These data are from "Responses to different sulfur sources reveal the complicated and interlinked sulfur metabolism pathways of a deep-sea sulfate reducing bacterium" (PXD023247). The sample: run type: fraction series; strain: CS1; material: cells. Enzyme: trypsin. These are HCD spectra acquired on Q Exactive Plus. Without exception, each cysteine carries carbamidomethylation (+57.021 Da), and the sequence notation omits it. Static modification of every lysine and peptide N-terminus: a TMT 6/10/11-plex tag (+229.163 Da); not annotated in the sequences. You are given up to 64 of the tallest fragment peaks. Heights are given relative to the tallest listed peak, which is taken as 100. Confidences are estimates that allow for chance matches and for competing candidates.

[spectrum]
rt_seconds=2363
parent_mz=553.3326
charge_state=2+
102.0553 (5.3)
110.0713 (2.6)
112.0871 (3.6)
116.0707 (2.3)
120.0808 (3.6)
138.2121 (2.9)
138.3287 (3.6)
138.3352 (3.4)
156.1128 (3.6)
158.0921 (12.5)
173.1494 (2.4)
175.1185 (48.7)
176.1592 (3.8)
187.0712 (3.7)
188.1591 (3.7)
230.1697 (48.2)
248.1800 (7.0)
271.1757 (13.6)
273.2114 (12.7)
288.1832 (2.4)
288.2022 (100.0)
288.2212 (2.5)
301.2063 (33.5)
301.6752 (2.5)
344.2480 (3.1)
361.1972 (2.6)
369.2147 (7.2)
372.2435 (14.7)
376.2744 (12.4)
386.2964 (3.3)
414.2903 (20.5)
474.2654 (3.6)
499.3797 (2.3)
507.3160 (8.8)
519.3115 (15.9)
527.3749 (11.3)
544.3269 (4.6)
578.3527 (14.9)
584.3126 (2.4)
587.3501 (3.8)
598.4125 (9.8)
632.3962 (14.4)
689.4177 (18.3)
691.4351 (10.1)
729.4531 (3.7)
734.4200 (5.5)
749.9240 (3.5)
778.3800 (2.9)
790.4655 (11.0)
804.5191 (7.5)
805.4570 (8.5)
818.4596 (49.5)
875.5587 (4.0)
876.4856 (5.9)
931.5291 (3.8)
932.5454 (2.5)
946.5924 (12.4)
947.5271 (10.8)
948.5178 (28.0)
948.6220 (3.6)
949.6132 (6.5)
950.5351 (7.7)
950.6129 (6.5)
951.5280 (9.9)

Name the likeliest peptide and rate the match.
- AAFLGELR, probability 0.99

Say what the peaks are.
{"y1": 175.12, "y2": 288.20, "y4": 474.27, "y5": 587.35, "y6": 734.42, "y7": 805.46, "b1": 301.21, "b2": 372.24, "b3": 519.31, "b4": 632.40, "b5": 689.42, "b6": 818.46, "y1-NH3": 158.09, "y2-NH3": 271.18, "a1": 273.21, "a2": 344.25, "a6": 790.47, "parent-H2O++": 544.33, "int(GE)": 187.07, "immonium E": 102.06, "immonium R-NH3": 112.09, "immonium F": 120.08, "cleaved tag": 230.17}

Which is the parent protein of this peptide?
Phosphoenolpyruvate synthase (E8L03_10395, A0ABX6NGQ3), residues 697 to 704 (other genes whose proteins hold it: 1).

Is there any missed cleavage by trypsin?
Zero missed sites.

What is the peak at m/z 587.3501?
m/z 587.3501 is due to y5, that is, the last 5 residues (LGELR), charge 1+.